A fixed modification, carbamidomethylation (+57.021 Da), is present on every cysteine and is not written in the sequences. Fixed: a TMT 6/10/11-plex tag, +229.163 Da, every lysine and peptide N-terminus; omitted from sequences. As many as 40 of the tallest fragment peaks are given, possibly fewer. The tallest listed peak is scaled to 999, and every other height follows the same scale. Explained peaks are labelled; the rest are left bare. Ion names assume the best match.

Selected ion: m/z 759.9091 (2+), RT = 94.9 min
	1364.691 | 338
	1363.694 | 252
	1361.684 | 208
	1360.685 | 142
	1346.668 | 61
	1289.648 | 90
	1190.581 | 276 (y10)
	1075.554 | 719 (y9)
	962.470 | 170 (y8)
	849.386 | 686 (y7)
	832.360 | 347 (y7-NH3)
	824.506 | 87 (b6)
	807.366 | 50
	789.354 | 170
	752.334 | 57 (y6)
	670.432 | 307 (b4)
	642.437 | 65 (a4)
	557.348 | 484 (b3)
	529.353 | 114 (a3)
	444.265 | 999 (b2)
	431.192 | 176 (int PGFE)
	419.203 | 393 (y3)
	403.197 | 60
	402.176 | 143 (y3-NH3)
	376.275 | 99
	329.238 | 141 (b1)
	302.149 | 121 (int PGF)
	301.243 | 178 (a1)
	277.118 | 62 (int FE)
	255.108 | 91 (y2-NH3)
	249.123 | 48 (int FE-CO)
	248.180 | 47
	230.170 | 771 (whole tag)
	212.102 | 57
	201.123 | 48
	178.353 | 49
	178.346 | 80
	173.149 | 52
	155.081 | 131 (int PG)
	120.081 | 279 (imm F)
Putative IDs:
- VDIIPGFEFD(-18.01)R: 85%
- something unlisted: 15%
Modifications: dehydration on D10
Molecular formula: C69[13C]4H108N15[15N]O19
Monoisotopic mass: 1517.8081 Da
Error: -2.9 ppm
Intensity explained: 79%
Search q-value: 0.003
Precursor neutral mass: 1517.804 Da
Residues whose order the peaks leave open: F7-E8, F9-R11

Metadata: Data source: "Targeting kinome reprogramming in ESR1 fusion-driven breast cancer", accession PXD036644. Species listed for the study: Homo sapiens and Mus musculus. Sample conditions: material: patient-derived xenograft tumor; clinical group: ER-positive breast cancer; fraction: 04. Proteolysis: trypsin. Spectra from LTQ Orbitrap, fragmentation method HCD.